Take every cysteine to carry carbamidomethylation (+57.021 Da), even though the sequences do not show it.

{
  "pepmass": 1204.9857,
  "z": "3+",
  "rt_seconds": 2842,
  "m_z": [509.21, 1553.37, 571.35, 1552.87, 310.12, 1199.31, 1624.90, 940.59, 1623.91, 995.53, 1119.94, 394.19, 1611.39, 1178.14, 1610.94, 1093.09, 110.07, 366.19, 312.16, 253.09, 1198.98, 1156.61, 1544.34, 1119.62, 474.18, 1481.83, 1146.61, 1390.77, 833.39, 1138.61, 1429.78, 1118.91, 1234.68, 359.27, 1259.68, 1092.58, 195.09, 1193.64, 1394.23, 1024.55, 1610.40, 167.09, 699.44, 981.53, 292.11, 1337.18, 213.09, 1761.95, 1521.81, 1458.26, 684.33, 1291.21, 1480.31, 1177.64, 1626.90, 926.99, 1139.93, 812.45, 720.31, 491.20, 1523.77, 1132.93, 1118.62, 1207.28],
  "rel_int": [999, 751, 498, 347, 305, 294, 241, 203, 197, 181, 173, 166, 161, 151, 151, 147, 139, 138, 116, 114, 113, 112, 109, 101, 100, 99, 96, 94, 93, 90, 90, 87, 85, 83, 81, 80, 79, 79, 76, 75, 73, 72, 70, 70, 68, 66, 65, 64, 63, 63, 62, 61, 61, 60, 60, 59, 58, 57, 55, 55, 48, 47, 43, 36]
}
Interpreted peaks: {"359.27": "y3 +VIK", "571.35": "y5 +PD", "699.44": "y6 +K", "940.59": "y8 +LQ", "1623.91": "y14", "812.45": "y14++", "1092.58": "y19++", "1177.64": "y21++ +GI", "1390.77": "y25++", "1552.87": "y28++ +PNL", "1610.40": "y29++ +D", "1138.61": "y31+++ +GH", "394.19": "b4", "509.21": "b5 +D", "720.31": "b7 +PN", "833.39": "b8 +L", "1146.61": "b11 +SLL", "1259.68": "b12 +L", "1429.78": "b14 +GI", "926.99": "b18++", "995.53": "b19++ +H", "1337.18": "b25++", "1521.81": "b28++ +LQK", "1544.34": "y28-NH3++", "491.20": "b5-H2O", "366.19": "a4", "1198.98": "prec-H2O+++", "1199.31": "prec-NH3+++", "167.09": "GH-CO internal", "195.09": "GH internal", "213.09": "DP internal", "253.09": "HD internal", "310.12": "GHD internal", "312.16": "PDV internal", "684.33": "PETQLD internal", "110.07": "imm(H)", "1093.09": "y19++ isotope", "1178.14": "y21++ isotope", "1553.37": "y28++ isotope", "1624.90": "y14 isotope"}
Candidates, best first:
#1 AQGHDPNLSLLLGIHSAQHPETQLDLQKPDVIK | high, 90%
Residues whose order the peaks leave open: A1-Q2, G3-H4, P6-N7, S9-L11, G13-I14, H15-Q18, P20-D25, L26-Q27, P29-D30, V31-K33

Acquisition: Sample source (organism): Homo sapiens. The proteins underwent trypsin digestion. Fragmentation type: HCD.